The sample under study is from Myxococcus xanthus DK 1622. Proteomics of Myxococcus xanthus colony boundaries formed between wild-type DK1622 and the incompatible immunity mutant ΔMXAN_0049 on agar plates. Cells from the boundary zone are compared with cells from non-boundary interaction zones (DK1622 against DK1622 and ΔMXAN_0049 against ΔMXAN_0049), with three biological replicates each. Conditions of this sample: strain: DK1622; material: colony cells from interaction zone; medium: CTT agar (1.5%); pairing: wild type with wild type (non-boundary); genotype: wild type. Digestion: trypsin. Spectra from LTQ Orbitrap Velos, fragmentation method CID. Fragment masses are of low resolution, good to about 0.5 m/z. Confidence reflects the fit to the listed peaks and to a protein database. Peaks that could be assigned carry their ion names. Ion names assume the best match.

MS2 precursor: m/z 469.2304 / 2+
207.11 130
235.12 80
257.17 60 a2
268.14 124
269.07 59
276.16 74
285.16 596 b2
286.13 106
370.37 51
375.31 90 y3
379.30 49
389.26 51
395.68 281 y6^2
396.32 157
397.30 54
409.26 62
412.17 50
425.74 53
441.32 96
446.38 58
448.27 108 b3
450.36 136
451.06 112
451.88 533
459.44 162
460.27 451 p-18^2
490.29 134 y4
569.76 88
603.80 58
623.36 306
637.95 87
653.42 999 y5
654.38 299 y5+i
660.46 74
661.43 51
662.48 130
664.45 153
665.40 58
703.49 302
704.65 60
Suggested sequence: FHYDSIR
Conf.: probable, 95%
Mods: none
Monoisotopic mass: 936.4454 Da
Matched intensity: 46%
Protein: TonB dependent receptor (MXAN_5023, Q1D2E5)
Position in protein: 468-474
Stretches of unproven order: S5-R7